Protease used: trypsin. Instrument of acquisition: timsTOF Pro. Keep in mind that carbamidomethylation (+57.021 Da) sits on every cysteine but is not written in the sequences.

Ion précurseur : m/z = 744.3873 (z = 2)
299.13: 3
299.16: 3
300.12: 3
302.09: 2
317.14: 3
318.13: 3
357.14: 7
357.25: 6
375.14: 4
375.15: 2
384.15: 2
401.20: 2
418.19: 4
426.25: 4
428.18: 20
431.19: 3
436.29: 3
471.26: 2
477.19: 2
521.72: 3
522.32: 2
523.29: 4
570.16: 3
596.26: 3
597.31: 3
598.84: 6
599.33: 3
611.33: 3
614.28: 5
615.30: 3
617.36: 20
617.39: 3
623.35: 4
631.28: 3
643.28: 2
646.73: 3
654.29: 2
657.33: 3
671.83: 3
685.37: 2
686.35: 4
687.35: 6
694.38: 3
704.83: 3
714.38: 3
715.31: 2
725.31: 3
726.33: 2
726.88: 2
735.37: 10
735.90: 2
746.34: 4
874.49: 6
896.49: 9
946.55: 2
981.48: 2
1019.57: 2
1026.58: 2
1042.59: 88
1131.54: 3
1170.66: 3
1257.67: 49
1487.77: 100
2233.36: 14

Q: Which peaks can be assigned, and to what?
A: 1487.77 (prec) | 1042.59 (y9) | 1257.67 (y12) | 617.36 (y5) | 428.18 (b5-H2O) | 735.37 (prec-H2O(2+)) | 357.14 (b4-H2O) | 357.25 (y3) | 874.49 (y7) | 614.28 (b7) | 523.29 (internal-PAEKP) | 686.35 (internal-PAEKPY) | 1170.66 (y11) | 725.31 (b8-H2O) | 596.26 (b7-H2O) | 318.13 (b3) | 1131.54 (b11) | 300.12 (b3-H2O) | 471.26 (internal-PYPL) | 375.15 (b4)

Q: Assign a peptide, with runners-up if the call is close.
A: TESGAPAEKPYPLK [firm, 99%]

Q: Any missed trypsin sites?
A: No site was missed.

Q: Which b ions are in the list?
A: b3, b4, b7 and b11.